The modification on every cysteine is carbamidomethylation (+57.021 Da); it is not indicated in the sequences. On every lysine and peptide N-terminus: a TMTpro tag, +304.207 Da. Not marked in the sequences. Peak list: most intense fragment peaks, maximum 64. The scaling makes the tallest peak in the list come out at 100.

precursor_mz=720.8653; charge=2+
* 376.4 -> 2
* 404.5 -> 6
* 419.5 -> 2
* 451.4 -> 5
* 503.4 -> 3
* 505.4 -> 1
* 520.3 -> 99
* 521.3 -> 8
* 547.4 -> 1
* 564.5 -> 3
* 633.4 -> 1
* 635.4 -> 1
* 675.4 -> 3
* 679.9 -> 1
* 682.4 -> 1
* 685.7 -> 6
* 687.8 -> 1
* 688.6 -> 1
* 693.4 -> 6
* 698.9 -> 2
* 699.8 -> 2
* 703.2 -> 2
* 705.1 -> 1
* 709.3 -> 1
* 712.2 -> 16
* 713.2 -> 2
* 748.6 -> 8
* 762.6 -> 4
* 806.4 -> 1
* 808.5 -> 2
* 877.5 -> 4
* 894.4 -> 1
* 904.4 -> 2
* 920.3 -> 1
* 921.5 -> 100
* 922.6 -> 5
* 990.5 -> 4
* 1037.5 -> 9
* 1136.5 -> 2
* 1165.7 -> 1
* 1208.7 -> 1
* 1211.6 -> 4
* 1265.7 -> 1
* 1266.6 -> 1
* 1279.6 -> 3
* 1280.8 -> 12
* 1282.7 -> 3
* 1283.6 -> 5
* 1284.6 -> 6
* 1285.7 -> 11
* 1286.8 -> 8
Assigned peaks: {"520.3": "y4", "419.5": "b1 +N", "675.4": "b3 +QQ", "921.5": "b5 +MD", "877.5": "y7-NH3", "904.4": "b5-NH3", "990.5": "a6", "712.2": "precursor-H2O 2+", "521.3": "y4 13C", "922.6": "b5 13C"}
Putative peptide: NQQMDPFTR, 99%
Modifications: only the fixed ones
Matched intensity: 65%
Cleavages seen: 3 of 8
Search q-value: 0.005
Organism: Homo sapiens
Neutral mass: 1439.716 Da
Residues the ladder does not order: M4-D5, P6-R9

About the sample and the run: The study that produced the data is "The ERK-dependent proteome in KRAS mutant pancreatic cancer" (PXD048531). Biological source: Homo sapiens. Conditions of this sample: material: cultured cells; health: pancreatic ductal adenocarcinoma (KRAS mutant); extract: total peptides (global proteome); multiplexed conditions: SCH772984 1 uM vs vehicle (DMSO), 1 h and 24 h; fraction: 16. For digestion, trypsin was used. Data were collected with CID fragmentation on Orbitrap Fusion Lumos. Low-resolution MS/MS; allow 0.5 m/z on fragment masses.